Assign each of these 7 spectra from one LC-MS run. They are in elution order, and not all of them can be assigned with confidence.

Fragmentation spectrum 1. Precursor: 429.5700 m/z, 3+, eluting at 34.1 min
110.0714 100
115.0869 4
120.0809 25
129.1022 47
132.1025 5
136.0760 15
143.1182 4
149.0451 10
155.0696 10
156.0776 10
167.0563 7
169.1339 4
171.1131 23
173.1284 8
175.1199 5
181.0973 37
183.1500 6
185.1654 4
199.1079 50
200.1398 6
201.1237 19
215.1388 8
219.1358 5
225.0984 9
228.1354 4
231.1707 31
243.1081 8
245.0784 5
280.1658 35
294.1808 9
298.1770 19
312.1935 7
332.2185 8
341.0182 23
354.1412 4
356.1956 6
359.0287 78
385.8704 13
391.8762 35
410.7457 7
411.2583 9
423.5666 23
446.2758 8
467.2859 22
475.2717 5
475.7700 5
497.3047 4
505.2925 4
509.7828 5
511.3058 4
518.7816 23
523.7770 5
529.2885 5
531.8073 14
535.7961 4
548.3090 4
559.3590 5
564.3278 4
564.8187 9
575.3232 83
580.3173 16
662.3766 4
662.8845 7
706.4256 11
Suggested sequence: HSEARFIARSL
Conf.: firm, 99%
Not ruled out: none
Intensity explained: 34%
Protein: DNA ligase 1 (LIG1, P18858)
Position in protein: 436-446
Peak identities:
110.0714	imm(H)
575.3232	y10 2+
120.0809	imm(F)
423.5666	p-H2O 3+
467.2859	y8 2+
201.1237	y2-H2O
531.8073	y9 2+
706.4256	y6
225.0984	b2
446.2758	y4
132.1025	y1
559.3590	y5
219.1358	y2
354.1412	b3

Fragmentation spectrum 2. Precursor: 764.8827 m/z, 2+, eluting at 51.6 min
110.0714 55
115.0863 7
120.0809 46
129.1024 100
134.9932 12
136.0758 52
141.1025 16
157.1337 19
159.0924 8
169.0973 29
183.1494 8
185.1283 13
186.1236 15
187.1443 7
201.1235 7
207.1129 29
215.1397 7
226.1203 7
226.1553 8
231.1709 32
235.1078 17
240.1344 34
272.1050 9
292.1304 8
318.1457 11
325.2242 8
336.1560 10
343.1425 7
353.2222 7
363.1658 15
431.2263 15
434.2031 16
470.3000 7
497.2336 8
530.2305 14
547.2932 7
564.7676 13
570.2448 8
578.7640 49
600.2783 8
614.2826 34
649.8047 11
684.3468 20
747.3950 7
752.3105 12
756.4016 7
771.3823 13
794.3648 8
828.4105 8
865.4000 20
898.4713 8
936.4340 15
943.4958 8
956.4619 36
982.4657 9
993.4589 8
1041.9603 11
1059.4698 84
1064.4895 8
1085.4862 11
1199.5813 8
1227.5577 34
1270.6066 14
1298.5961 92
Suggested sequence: AYQAIHSGQCPAAIV
Conf.: firm, 99%
Not ruled out: none
Intensity explained: 64%
Protein: Fatty acid synthase (FASN, P49327)
Position in protein: 171-185
Peak identities:
1298.5961	b13
1059.4698	b10
110.0714	imm(H)
136.0758	imm(Y)
578.7640	b11 2+
956.4619	b9
1227.5577	b12
614.2826	b12 2+
240.1344	int(PAA)
231.1709	y2
169.0973	int(PA)
207.1129	a2
684.3468	b6
157.1337	int(AI-CO)
235.1078	b2
141.1025	int(PA-CO)
434.2031	b4
363.1658	b3
1270.6066	a13
530.2305	b10 2+
771.3823	b7
185.1283	int(AI)
649.8047	b13 2+
272.1050	int(CPA)
982.4657	y10
292.1304	int(YQ)
570.2448	b11-NH3 2+
828.4105	b8
547.2932	b5
470.3000	y5
343.1425	int(CPAA)

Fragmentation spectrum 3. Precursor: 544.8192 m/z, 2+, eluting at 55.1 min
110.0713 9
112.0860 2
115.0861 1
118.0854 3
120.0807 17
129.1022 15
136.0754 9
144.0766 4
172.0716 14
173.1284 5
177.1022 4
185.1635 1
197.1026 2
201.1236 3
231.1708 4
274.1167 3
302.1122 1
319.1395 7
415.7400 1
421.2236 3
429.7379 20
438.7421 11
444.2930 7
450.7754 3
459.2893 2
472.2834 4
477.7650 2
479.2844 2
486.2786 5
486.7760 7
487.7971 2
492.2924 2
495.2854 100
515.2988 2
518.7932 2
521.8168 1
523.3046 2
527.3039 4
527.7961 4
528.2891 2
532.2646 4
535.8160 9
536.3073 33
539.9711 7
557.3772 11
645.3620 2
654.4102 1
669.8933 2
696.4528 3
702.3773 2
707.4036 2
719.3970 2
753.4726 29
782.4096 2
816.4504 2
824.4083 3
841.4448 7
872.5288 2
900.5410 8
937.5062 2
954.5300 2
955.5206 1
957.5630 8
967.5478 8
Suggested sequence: NGFGRIGRLV
Conf.: tentative, 50%
Not ruled out: NGFGRIGRIV - tentative, 50%
Peak identities, assuming the first:
536.3073	p-NH3 2+
753.4726	y7-NH3
429.7379	b8 2+
120.0807	imm(F)
172.0716	b2
557.3772	y5
535.8160	p-H2O 2+
900.5410	y8-NH3
957.5630	y9-NH3
444.2930	y4
319.1395	b3
841.4448	b8-NH3
486.2786	b9 2+
231.1708	y2
144.0766	a2
532.2646	b5
421.2236	b8-NH3 2+
450.7754	y8-NH3 2+
696.4528	y6-NH3
118.0854	y1
487.7971	y9 2+
479.2844	y9-NH3 2+
459.2893	y8 2+
112.0860	imm(R-NH3)
954.5300	b9-NH3
702.3773	b7
477.7650	b9-NH3 2+
302.1122	b3-NH3

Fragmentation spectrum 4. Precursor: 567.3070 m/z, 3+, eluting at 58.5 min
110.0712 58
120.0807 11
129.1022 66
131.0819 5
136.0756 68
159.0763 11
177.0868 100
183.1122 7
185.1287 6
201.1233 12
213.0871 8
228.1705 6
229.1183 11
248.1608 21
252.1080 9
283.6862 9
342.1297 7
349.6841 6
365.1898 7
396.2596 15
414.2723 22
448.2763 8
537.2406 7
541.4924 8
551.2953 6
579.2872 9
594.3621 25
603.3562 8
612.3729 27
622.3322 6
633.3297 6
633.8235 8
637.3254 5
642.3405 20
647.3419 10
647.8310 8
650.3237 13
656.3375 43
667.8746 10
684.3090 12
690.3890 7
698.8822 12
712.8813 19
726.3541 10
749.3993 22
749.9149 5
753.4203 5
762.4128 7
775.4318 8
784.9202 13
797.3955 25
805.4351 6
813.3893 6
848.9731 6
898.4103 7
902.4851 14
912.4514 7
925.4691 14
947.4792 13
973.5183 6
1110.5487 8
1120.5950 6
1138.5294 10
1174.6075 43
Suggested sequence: KLATPTYGDLNHLVSA
Conf.: firm, 99%
Not ruled out: none
Intensity explained: 53%
Protein: Tubulin beta-3 chain (TUBB3, Q13509)
Position in protein: 216-231
Peak identities:
177.0868	y2
136.0756	imm(Y)
110.0712	imm(H)
1174.6075	b11
656.3375	b12 2+
612.3729	b6
594.3621	b6-H2O
414.2723	b4
712.8813	b13 2+
396.2596	b4-H2O
925.4691	y9
947.4792	b9
159.0763	y2-H2O
252.1080	int(NH)
579.2872	b11-NH3 2+
647.8310	b12-NH3 2+
775.4318	b7
762.4128	b14 2+
365.1898	int(LNH)
185.1287	int(LA)
622.3322	y6-H2O
753.4203	y7
Apparently also in the isolation window: LDVNHFAPDELTVKT [z=3] - b2 229.1183, y2 248.1608, y4 448.2763, b6 726.3541, b7 797.3955, y8 902.4851, y9 973.5183

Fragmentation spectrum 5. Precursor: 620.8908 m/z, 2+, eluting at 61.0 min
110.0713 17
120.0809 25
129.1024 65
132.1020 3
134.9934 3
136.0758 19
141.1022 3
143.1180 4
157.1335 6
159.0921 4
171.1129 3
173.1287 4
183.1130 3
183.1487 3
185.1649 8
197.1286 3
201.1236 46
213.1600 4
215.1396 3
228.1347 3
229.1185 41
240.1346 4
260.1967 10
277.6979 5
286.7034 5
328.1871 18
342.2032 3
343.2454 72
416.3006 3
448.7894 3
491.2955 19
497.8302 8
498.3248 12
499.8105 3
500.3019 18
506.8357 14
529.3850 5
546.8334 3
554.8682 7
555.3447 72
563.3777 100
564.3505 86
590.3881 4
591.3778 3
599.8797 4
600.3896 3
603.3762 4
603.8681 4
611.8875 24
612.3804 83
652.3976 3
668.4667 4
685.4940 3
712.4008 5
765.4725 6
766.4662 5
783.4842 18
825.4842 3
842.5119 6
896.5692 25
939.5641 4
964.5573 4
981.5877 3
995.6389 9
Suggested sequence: DLVLDRIRKL
Conf.: firm, 99%
Not ruled out: none
Intensity explained: 65%
Peak identities:
563.3777	y9 2+
612.3804	p-NH3 2+
343.2454	y5 2+
555.3447	b9 2+
201.1236	a2
229.1185	b2
896.5692	y7-NH3
611.8875	p-H2O 2+
491.2955	b8 2+
328.1871	b3
783.4842	y6-NH3
506.8357	y8 2+
498.3248	y8-NH3 2+
260.1967	y2
995.6389	y8-NH3
497.8302	y8-H2O 2+
185.1649	int(LV-CO)
554.8682	y9-NH3 2+
712.4008	b6
529.3850	y4
213.1600	int(LV)
964.5573	b8-NH3
448.7894	y7-NH3 2+
825.4842	b7
132.1020	y1
416.3006	y3
546.8334	b9-NH3 2+
981.5877	b8

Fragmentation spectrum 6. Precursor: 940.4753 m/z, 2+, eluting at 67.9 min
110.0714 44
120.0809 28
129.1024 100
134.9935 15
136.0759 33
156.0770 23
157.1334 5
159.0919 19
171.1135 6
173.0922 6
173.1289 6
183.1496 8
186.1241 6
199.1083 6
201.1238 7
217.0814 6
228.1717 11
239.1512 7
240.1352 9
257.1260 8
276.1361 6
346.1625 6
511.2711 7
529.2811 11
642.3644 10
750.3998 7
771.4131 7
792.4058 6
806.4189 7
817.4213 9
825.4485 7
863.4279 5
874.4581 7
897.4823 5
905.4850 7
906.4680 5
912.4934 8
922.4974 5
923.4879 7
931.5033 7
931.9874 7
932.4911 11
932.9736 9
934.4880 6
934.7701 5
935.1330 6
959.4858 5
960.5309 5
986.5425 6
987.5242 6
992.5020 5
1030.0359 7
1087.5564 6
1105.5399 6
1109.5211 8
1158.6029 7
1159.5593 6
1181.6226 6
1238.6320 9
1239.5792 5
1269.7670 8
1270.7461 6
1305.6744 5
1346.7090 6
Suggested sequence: [Acetyl]-MVKQIESKTAFQEALD
Conf.: good, 90%
Not ruled out: none
Intensity explained: 14%
Protein: Thioredoxin (TXN, P10599)
Position in protein: 1-16
Peak identities:
120.0809	imm(F)
529.2811	b4
642.3644	b5
817.4213	b14 2+
771.4131	b6
511.2711	b4-H2O
1158.6029	b10
986.5425	b8
1305.6744	b11

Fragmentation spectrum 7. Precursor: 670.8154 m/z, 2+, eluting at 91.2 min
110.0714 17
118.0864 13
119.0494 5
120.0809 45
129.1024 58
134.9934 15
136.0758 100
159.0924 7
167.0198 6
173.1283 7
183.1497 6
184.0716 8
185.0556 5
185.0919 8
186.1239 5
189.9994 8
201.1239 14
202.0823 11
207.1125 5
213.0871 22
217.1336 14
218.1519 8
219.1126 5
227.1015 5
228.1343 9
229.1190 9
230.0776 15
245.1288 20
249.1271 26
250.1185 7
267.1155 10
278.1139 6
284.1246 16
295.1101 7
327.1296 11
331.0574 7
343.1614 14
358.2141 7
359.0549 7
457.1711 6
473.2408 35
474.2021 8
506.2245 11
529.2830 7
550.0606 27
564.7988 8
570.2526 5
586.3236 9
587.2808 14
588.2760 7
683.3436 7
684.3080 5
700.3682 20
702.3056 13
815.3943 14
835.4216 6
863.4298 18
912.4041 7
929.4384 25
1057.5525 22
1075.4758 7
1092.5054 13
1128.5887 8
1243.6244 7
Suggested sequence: NDPFIDLNYMV
Conf.: firm, 99%
Not ruled out: none
Intensity explained: 49%
Protein: Glyceraldehyde-3-phosphate dehydrogenase (GAPDH, P04406)
Position in protein: 34-44
Peak identities:
136.0758	imm(Y)
120.0809	imm(F)
473.2408	int(DPFI)
249.1271	y2
929.4384	b8
700.3682	int(PFIDLN)
230.0776	b2
815.3943	b7
587.2808	b5
343.1614	int(DLN)
118.0864	y1
702.3056	b6
1092.5054	b9
202.0823	a2
327.1296	b3
506.2245	int(DLNY)
586.3236	int(PFIDL)
474.2021	b4
358.2141	int(PFI)
912.4041	b8-NH3
1075.4758	b9-NH3
457.1711	b4-NH3
570.2526	b5-NH3

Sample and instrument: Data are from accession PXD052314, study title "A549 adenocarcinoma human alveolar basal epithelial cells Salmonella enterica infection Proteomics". Species in the dataset: Escherichia coli and Homo sapiens. Sample conditions: strain: A549; material: cells. There was no protease digestion in this experiment. The mass spectrometer used was Orbitrap Exploris 480, with HCD as the fragmentation method.